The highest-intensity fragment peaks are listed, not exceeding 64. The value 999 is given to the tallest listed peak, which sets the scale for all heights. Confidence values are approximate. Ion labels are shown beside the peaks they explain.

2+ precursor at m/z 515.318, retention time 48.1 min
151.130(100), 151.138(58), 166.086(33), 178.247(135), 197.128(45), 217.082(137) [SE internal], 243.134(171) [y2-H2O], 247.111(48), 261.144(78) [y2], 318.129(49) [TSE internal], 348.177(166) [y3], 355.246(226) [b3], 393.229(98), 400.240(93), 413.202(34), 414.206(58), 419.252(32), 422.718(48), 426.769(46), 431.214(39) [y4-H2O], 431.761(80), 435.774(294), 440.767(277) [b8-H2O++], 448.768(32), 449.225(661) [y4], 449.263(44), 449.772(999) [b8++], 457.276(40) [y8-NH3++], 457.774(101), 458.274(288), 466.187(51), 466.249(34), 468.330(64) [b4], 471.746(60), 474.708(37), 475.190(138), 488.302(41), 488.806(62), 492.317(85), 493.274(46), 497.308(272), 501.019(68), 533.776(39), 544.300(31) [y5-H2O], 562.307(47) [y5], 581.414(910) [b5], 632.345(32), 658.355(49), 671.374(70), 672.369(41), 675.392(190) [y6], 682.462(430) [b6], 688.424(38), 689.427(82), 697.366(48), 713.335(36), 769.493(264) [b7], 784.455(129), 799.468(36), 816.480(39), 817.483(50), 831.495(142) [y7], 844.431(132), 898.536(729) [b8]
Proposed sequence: VVRIITSEL [99%]
Modified residues: none | Molecular formula: C46H84N12O14 | Theoretical neutral mass: 1028.6230 Da | Share of listed intensity explained: 63% | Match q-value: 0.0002 | Protein match: Translation initiation factor eIF2B subunit epsilon (EIF2B5, Q13144) | Organism: Homo sapiens

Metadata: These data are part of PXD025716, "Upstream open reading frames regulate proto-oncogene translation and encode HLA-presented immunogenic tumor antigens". Source species: Homo sapiens. Experimental condition: material: CD34-enriched hematopoietic progenitor cells from mobilized blood; clinical group: benign (no hematological malignancy); extract: HLA class I peptides (W6/32 immunoaffinity); method: nano-LC-MS/MS, Orbitrap Fusion Lumos, CID, positive. Measurement was carried out with no protease digestion. Fragmentation used: CID.